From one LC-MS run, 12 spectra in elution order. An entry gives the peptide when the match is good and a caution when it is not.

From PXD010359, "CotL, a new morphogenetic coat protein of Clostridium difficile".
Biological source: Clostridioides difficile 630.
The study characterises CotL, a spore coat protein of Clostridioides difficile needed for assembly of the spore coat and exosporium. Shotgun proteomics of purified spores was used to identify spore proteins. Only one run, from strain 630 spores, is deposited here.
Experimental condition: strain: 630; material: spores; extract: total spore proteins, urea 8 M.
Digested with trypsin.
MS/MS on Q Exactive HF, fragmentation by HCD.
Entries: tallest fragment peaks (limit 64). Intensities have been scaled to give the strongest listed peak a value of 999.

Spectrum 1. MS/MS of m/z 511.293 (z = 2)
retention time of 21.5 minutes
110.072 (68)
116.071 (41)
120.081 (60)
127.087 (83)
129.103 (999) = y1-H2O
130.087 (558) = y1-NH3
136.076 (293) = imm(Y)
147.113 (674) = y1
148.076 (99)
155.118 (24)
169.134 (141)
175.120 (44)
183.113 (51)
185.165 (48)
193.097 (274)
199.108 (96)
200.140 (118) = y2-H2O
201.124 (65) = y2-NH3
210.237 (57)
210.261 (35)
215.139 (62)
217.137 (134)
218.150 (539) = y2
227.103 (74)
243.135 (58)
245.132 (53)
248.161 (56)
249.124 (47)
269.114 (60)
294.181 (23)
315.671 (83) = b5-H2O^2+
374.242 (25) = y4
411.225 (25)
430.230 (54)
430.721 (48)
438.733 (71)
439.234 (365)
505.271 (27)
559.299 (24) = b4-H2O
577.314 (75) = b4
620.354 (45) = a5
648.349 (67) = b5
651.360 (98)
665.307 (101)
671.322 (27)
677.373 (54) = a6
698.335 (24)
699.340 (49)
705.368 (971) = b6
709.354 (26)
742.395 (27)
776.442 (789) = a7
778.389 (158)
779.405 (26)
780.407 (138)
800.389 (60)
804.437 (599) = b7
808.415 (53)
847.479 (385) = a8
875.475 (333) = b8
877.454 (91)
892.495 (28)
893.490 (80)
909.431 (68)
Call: [Carbamidomethyl]-RLYSAGVAK
ID confidence: 50%
Measured neutral mass: 1020.571 Da

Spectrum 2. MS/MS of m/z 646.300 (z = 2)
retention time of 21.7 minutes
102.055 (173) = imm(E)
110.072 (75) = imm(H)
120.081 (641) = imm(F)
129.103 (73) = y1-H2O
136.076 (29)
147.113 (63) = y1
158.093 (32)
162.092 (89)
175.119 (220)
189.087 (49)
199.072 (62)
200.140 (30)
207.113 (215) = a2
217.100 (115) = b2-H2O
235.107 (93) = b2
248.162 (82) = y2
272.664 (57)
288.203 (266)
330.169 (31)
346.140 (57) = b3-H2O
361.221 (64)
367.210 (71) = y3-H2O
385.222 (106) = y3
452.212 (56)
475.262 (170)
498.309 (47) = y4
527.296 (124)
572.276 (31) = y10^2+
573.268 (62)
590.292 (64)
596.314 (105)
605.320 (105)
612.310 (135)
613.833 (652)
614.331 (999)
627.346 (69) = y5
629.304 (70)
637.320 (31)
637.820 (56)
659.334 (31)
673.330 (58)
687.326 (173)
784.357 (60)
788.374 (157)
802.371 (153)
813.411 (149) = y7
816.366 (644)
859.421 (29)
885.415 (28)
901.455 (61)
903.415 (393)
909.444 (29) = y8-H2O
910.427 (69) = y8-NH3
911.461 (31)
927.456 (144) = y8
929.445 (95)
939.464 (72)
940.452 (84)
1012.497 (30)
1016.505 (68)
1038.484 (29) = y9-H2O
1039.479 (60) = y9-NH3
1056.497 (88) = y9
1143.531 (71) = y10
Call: FSENGEELHTK isolated at M+1
ID confidence: 99%
Matched intensity: 31% | Bonds covered: 9 of 10 | Measured neutral mass: 1290.585 Da (M+1 peak)

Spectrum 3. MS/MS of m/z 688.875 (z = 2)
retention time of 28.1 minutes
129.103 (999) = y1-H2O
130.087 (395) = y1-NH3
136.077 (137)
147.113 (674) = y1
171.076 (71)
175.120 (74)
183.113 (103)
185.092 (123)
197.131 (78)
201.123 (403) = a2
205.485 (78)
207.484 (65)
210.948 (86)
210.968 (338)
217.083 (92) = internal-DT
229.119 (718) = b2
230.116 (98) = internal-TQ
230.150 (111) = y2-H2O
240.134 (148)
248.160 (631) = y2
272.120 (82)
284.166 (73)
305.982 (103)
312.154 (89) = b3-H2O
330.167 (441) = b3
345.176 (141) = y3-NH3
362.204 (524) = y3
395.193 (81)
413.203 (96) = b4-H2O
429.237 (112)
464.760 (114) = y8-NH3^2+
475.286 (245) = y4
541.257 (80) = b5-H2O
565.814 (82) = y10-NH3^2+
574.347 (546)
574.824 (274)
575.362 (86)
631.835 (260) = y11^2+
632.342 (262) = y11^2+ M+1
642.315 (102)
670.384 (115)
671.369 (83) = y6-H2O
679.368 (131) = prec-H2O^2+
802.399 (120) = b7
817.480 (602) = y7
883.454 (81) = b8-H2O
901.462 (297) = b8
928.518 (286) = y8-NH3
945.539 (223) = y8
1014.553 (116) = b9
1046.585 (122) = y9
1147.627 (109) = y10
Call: LDTTQKDVLNTK isolated at M+1
ID confidence: 99%
Matched intensity: 75% | Bonds covered: 10 of 11 | Measured neutral mass: 1375.735 Da (M+1 peak)

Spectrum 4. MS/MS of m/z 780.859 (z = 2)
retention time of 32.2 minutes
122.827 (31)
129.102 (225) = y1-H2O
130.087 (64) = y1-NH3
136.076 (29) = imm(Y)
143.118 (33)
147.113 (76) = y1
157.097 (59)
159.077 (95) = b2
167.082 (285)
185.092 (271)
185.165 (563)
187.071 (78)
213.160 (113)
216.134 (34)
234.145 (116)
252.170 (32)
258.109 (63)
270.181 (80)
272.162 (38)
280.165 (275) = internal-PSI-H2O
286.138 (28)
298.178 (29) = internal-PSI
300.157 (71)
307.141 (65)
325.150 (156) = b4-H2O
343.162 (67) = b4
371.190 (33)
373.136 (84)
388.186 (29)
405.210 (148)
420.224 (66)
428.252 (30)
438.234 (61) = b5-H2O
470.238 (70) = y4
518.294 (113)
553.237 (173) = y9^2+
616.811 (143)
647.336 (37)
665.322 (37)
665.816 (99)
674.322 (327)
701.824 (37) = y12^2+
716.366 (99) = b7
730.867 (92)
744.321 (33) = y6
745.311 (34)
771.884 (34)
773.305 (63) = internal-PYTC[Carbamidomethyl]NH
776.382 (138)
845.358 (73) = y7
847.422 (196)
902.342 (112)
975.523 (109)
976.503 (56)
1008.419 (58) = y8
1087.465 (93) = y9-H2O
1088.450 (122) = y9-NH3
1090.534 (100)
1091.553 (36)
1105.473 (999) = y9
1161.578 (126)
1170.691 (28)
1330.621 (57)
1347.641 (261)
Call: SAPSIPYTC[Carbamidomethyl]NHEGK
ID confidence: 99%
Matched intensity: 39% | Bonds covered: 8 of 13 | Measured neutral mass: 1559.703 Da

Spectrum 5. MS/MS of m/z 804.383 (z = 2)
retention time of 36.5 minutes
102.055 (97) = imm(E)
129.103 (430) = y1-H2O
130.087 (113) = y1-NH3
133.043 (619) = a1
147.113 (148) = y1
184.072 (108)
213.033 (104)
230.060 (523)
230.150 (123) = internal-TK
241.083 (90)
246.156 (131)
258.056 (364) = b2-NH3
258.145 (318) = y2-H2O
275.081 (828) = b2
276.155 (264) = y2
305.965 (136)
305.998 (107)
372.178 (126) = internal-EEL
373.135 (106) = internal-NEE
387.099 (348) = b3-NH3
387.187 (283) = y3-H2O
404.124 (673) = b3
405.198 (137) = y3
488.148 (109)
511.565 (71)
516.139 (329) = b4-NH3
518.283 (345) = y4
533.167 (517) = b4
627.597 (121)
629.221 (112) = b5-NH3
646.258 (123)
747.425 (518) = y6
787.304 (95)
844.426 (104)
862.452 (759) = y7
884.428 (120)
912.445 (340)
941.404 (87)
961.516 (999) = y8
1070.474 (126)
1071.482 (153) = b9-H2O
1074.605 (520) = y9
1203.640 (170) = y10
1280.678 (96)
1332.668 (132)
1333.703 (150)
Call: C[Carbamidomethyl]NEELVDTKLEEK isolated at M+1
ID confidence: 99%
Matched intensity: 77% | Bonds covered: 10 of 12 | Measured neutral mass: 1606.751 Da (M+1 peak)

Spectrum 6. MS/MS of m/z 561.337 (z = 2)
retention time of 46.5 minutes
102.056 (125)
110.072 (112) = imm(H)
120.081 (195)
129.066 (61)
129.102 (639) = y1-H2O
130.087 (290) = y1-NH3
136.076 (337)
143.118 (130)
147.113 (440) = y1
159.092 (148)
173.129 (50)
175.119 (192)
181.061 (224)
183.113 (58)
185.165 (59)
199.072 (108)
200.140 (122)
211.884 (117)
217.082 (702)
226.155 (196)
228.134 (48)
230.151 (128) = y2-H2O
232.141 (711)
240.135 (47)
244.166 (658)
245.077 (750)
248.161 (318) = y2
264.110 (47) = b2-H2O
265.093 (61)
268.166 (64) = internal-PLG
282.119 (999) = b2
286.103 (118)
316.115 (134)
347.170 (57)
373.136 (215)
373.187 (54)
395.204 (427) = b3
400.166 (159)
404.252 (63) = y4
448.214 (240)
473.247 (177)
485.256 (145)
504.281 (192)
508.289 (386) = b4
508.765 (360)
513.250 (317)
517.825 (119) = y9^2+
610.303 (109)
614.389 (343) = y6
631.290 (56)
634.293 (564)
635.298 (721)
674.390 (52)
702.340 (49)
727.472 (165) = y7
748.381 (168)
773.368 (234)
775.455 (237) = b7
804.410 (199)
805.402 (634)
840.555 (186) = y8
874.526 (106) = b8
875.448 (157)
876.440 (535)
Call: SH[Carbamidomethyl]IIPLGVTK
ID confidence: 60%
Also possible: [Carbamidomethyl]-SHIIPLGVTK [15%]
Measured neutral mass: 1120.659 Da

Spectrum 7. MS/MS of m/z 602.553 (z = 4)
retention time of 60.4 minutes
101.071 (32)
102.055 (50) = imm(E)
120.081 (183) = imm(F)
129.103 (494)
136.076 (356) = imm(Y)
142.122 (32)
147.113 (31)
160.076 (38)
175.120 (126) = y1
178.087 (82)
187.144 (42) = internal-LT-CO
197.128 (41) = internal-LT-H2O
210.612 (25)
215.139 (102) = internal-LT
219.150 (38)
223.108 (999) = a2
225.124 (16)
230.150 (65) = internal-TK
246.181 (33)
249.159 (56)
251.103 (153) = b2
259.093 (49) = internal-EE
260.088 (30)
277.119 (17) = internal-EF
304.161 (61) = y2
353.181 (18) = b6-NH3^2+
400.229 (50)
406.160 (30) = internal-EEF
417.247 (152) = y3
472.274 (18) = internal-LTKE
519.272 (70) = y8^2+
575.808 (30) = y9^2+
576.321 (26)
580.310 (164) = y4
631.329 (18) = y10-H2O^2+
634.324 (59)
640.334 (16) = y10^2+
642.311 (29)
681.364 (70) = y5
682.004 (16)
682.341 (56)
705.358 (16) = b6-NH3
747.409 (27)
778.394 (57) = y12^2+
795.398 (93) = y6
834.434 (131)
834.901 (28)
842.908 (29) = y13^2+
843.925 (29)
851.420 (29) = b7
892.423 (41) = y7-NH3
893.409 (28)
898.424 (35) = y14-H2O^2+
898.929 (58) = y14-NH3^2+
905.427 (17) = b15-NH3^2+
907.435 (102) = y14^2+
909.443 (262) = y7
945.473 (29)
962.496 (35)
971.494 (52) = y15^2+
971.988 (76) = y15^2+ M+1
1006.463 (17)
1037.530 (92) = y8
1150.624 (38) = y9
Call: SYLTKEEFEELKNNTYIER isolated at M+1
ID confidence: 99%
Matched intensity: 72% | Bonds covered: 15 of 18 | Measured neutral mass: 2406.183 Da (M+1 peak)

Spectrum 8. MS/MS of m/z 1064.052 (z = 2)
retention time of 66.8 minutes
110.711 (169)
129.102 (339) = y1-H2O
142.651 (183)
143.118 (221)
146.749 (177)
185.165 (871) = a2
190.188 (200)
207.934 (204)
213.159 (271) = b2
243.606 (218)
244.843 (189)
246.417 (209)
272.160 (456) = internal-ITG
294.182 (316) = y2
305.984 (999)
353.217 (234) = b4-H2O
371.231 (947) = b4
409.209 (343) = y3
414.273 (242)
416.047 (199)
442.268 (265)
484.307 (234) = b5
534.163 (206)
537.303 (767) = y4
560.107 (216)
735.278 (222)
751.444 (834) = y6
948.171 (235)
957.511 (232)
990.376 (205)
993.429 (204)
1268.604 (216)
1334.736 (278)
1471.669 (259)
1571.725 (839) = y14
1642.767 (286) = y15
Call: VITGLATSDDDSSITIKDFK isolated at M+1
ID confidence: 90%
Matched intensity: 54% | Bonds covered: 8 of 19 | Measured neutral mass: 2126.089 Da (M+1 peak)

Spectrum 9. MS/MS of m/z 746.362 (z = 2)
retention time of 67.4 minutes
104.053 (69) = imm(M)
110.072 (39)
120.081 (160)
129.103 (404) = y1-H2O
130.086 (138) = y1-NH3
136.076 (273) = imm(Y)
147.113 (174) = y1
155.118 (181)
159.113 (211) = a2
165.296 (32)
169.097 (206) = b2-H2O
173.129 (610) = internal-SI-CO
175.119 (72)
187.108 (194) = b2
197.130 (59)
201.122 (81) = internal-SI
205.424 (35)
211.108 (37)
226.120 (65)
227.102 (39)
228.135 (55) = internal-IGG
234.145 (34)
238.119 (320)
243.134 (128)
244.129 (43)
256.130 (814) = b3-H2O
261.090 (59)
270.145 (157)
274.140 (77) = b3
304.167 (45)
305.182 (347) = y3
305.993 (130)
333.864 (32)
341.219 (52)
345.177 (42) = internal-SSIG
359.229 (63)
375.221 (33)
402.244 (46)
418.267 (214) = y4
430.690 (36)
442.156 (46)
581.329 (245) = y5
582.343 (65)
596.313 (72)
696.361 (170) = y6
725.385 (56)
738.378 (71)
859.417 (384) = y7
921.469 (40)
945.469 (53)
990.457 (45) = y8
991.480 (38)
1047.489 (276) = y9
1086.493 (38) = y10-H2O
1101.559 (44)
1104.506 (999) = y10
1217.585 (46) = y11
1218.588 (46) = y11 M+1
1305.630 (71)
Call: VSSIGGMYDYLGTK isolated at M+1
ID confidence: 99%
Matched intensity: 72% | Bonds covered: 11 of 13 | Measured neutral mass: 1490.709 Da (M+1 peak)

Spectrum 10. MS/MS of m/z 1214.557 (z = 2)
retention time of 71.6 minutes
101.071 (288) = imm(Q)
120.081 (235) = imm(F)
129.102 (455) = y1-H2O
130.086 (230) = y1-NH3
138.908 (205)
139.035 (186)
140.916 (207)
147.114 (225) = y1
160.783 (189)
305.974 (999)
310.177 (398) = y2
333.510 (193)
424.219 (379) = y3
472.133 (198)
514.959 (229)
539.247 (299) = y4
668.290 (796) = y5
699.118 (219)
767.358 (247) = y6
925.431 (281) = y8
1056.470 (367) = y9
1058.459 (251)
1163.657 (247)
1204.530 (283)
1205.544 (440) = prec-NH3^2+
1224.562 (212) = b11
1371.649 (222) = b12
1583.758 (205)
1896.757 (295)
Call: LAQTLDGHN[Deamidated]C[Carbamidomethyl]LFMSAVEDNYK isolated at M+1
ID confidence: 65%
Also possible: LAQ[Deamidated]TLDGHNC[Carbamidomethyl]LFMSAVEDNYK isolated at M+1 [20%]
Measured neutral mass: 2427.099 Da (M+1 peak)

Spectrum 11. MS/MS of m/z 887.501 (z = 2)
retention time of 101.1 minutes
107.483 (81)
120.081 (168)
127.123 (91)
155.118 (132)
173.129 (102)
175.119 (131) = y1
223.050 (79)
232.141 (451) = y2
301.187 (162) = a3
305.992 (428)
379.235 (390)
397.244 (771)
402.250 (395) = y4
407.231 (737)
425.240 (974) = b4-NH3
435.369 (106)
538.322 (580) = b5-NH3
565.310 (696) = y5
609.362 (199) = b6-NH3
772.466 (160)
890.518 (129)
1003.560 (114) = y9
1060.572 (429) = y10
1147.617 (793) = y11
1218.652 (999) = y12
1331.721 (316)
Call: QISIIASGDPLIYGIGR isolated at M+1
ID confidence: 99%
Matched intensity: 62% | Bonds covered: 8 of 16 | Measured neutral mass: 1772.987 Da (M+1 peak)

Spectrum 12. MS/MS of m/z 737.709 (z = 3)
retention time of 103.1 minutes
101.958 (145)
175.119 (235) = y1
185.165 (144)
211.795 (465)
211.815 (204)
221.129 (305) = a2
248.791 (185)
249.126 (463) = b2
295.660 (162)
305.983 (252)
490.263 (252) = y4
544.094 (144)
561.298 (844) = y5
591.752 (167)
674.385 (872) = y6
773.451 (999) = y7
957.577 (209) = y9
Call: TFITN[Deamidated]GPFC[Carbamidomethyl]DVAIVIAVTDR isolated at M+1
ID confidence: 90%
Matched intensity: 69% | Bonds covered: 7 of 19 | Measured neutral mass: 2210.105 Da (M+1 peak)